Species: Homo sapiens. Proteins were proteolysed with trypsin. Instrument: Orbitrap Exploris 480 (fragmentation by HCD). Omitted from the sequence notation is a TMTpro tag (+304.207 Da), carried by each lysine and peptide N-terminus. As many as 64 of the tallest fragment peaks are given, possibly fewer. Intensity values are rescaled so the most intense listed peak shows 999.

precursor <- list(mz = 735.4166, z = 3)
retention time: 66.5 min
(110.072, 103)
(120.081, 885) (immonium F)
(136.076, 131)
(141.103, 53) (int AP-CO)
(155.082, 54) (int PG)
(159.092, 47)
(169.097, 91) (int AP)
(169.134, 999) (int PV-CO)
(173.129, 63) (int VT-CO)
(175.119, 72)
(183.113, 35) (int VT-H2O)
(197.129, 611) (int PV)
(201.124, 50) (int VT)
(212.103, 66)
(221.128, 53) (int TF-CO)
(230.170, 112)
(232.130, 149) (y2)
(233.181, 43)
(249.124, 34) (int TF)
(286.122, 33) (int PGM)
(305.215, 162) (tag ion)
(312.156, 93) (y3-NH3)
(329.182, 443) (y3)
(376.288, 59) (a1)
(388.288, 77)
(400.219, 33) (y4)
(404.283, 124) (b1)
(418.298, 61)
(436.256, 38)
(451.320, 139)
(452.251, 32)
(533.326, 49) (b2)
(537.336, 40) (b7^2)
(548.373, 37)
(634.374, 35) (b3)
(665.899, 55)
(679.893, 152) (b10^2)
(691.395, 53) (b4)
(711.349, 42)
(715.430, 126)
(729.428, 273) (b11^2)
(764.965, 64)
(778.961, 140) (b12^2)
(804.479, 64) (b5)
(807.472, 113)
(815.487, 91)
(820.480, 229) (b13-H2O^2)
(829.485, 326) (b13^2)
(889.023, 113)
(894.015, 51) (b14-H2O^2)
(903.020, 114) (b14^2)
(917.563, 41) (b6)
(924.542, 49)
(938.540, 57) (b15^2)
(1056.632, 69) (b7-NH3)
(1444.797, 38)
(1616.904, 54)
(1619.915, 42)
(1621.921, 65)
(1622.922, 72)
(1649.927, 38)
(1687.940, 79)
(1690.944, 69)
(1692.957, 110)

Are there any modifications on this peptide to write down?
No modification to report.

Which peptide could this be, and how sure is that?
VETGILRPGMVVTFAPVN, probability 99%

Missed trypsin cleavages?
No, none.